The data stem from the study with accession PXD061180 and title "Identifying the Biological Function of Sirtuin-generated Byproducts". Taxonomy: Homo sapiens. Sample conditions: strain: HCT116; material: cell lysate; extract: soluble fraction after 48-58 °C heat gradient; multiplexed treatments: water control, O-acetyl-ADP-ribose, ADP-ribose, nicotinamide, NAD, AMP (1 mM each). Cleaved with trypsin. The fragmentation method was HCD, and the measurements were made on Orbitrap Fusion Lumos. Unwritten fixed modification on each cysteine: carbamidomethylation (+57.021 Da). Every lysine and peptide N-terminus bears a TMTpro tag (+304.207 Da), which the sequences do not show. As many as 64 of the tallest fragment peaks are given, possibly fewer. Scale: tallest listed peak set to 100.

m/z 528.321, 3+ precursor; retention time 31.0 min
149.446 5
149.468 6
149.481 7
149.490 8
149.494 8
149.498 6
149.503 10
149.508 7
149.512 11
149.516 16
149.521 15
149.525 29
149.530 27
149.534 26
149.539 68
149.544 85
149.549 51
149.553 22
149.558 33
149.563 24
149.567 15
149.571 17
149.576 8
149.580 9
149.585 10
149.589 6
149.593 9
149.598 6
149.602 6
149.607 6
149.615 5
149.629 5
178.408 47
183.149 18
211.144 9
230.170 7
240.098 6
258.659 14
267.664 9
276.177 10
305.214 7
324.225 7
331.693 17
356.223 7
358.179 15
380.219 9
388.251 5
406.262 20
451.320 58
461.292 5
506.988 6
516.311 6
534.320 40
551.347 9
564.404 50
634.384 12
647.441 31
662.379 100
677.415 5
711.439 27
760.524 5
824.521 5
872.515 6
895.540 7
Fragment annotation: y1+ (451.320), y2+ (564.404), y3+ (711.439), y3++ (356.223), y4+ (824.521), y5++ (461.292), b1+ (406.262), b2+ (534.320), b3+ (662.379), b5+ (872.515), y3-CH4SO+ (647.441), y3-CH4SO++ (324.225), y4-CH4SO+ (760.524), b2-H2O+ (516.311), a3+ (634.384), parent-CH4SO+++ (506.988), int PLM(ox) (358.179), whole tag (305.214)
Leading candidate: TQQPLM(ox)LK
Confidence: 0.99
Modifications: oxidation on M6
Calculated monoisotopic mass: 1581.9409 Da
Cleavages seen: 7 of 7
From protein: Tubulin-specific chaperone E (TBCE, Q15813)
Organism: Homo sapiens